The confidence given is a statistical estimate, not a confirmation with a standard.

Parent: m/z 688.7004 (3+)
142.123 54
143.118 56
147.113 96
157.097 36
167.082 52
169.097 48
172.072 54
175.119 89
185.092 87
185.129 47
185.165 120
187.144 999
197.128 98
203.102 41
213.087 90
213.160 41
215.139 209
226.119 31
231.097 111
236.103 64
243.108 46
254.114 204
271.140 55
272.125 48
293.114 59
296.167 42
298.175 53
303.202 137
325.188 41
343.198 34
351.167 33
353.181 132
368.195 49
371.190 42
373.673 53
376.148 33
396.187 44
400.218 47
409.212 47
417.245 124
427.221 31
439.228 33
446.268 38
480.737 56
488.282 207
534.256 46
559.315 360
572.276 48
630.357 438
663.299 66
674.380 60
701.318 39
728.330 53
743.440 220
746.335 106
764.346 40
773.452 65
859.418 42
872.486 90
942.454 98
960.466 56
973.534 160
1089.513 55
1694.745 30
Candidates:
1. TLPSSVYETLTELAAANGVK	firm
Chemical formula: C91H150N22O32 | Mass error: +0.3 ppm | Backbone bonds with an ion: 10 of 19 | Species: Priestia megaterium | Measured neutral mass: 2063.079 Da
Annotated peaks:
142.123 54 ?
143.118 56 ?
147.113 96 y1
157.097 36 internal GV
167.082 52 internal PS-18
169.097 48 ?
172.072 54 internal NG
175.119 89 ?
185.092 87 internal PS
185.129 47 internal LA
185.165 120 ?
187.144 999 a2
197.128 98 b2-18
203.102 41 internal ET-28
213.087 90 internal ET-18
213.160 41 ?
215.139 209 b2
226.119 31 ?
231.097 111 internal ET
236.103 64 ?
243.108 46 internal ANG
254.114 204 internal PSS-18
271.140 55 internal NGV
272.125 48 internal PSS
293.114 59 internal YE
296.167 42 ?
298.175 53 internal LPS
303.202 137 y3
325.188 41 ?
343.198 34 ?
351.167 33 ?
353.181 132 ?
368.195 49 ?
371.190 42 internal PSSV
373.673 53 ?
376.148 33 ?
396.187 44 ?
400.218 47 y4-17
409.212 47 ?
417.245 124 y4
427.221 31 ?
439.228 33 ?
446.268 38 ?
480.737 56 ?
488.282 207 y5
534.256 46 internal PSSVY
559.315 360 y6
572.276 48 ?
630.357 438 y7
663.299 66 internal PSSVYE
674.380 60 ?
701.318 39 ?
728.330 53 ?
743.440 220 y8
746.335 106 ?
764.346 40 ?
773.452 65 ?
859.418 42 b8-18
872.486 90 y9
942.454 98 ?
960.466 56 b9-18
973.534 160 y10
1089.513 55 ?
1694.745 30 ?

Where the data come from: Source species: Priestia megaterium NBRC 15308 = ATCC 14581. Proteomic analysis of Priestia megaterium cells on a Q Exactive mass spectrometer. Experimental condition: strain: NBRC 15308 (ATCC 14581). Protease for the digest: trypsin. Instrument: Q Exactive.